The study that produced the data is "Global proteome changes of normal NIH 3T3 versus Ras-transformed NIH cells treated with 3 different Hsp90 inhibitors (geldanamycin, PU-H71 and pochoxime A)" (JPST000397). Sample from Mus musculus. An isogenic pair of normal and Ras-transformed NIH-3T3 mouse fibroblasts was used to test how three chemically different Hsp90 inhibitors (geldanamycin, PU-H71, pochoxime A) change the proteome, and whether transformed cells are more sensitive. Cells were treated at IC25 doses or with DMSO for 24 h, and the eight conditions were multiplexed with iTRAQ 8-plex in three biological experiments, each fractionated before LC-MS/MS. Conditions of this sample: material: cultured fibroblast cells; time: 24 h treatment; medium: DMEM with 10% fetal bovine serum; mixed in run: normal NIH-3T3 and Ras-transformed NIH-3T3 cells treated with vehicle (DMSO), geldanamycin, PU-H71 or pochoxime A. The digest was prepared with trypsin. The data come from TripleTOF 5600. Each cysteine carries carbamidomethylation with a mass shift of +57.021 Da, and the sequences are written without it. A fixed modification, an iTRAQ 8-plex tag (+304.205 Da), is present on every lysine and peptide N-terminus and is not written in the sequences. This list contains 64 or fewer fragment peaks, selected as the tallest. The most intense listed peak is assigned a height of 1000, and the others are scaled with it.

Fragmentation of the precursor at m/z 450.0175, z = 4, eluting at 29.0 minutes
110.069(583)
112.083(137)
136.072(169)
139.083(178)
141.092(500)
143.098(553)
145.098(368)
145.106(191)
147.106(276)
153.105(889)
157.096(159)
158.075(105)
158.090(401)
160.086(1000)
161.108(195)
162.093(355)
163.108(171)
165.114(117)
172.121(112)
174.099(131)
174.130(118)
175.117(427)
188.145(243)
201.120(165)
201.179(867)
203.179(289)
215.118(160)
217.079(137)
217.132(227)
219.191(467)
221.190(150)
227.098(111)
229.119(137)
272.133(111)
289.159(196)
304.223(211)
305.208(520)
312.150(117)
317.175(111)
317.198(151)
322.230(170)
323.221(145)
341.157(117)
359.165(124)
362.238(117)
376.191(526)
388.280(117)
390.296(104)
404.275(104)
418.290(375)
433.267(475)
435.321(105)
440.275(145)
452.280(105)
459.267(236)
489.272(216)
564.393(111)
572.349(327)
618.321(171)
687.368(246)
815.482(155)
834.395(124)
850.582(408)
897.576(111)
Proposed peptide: LKLSEELSGGR [99%]
Chemical formula: C64[13C]14H137N21[15N]2O24 | Explained intensity: 23% | Bonds covered: 8 of 10 | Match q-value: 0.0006 | Protein: Actin-related protein 3 (Actr3, Q99JY9) | Protein positions: 347-357 | Species: Mus musculus | Measured neutral mass: 1796.041 Da | Stretches of unproven order: S4-E5
Assigned peaks:
y1 +R 175.117
y3 +GG 289.159
y4 +S 376.191
y5 +L 489.272
y6 +E 618.321
y8 +SE 834.395
b1 +L 418.290
b2 +K 850.582
y1-NH3 158.090
y3-NH3 272.133
y4-NH3 359.165
a1 390.296
intact tag 305.208